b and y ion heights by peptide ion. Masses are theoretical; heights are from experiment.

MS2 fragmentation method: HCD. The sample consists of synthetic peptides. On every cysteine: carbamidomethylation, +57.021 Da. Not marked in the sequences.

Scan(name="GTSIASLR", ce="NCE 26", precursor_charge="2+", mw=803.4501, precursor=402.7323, mz_values=np.array([159.076,175.119,246.108,280.182,288.203,375.235,446.272,559.356,646.388]), intensity_values=np.array([120,70,20,20,30,230,999,240,559]), label=["b2","y1","b3","y5++","y2","y3","y4","y5","y6"])

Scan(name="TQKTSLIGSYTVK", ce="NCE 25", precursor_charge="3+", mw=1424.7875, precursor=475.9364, mz_values=np.array([147.113,230.114,246.181,327.676,330.190,347.229,384.219,386.732,510.292,546.288,597.324,598.848,654.346,659.372,767.430,772.456]), intensity_values=np.array([40,50,20,30,70,40,80,30,60,40,110,80,999,430,200,20]), label=["y1","b2","y2","y6++","b6++","y3","y7++","b7++","y4","b5","y5","y11++","y6","b6","y7","b7"])

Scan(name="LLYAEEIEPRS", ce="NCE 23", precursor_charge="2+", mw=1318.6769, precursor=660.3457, mz_values=np.array([227.175,262.151,359.204,390.239,430.211,461.276,465.730,488.246,547.262,590.318,601.330,603.804,607.824,719.361,730.373,832.445,859.416,930.453,961.488,1093.516,1206.600]), intensity_values=np.array([989,30,819,430,50,220,20,639,959,170,440,120,80,240,440,170,599,619,170,999,50]), label=["b2","y2","y3","b3","y7++","b4","y8++","y4","y9++","b5","y5","y10++","b10++","b6","y6","b7","y7","y8","b8","y9","y10"])

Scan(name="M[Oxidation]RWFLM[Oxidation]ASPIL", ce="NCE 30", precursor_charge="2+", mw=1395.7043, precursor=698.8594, mz_values=np.array([132.102,245.186,342.239,375.691,429.271,449.209,484.728,528.244,576.770,633.312,637.292,750.376,897.411,968.448,1055.480]), intensity_values=np.array([150,160,819,70,120,440,170,200,170,60,90,260,170,130,999]), label=["y1","y2","y3","b5++","y4","b6++","b7++","b8++","b9++","b10++","b4","b5","b6","b7","b8"])